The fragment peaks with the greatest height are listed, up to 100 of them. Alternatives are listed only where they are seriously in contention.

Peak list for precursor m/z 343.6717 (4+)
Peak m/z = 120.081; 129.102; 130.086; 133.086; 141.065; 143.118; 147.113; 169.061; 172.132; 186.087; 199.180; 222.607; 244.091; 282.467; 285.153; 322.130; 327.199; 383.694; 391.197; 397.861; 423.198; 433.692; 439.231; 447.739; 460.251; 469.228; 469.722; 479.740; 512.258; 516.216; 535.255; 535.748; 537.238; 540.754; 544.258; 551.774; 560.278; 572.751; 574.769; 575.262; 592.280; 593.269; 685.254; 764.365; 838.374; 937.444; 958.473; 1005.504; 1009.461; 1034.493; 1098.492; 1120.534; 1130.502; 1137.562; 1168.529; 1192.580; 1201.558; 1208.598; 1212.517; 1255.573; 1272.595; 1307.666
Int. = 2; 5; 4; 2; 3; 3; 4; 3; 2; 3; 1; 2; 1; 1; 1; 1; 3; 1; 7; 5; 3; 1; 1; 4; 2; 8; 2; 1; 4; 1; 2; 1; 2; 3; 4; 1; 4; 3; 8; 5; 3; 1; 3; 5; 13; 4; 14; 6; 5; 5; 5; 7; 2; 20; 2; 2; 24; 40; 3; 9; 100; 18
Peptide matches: unidentified

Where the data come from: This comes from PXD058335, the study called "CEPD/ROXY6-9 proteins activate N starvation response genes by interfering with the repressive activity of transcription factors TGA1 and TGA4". The sample originates from Arabidopsis thaliana. Sample details: strain: Col-0; material: root; treatment: biotin 150 µM, 1 h; extract: streptavidin pull-down of biotinylated proteins. Proteolysis: trypsin. Instrument | Q Exactive HF. Where isotope peaks gave a fragment's charge, it was converted to its singly charged m/z.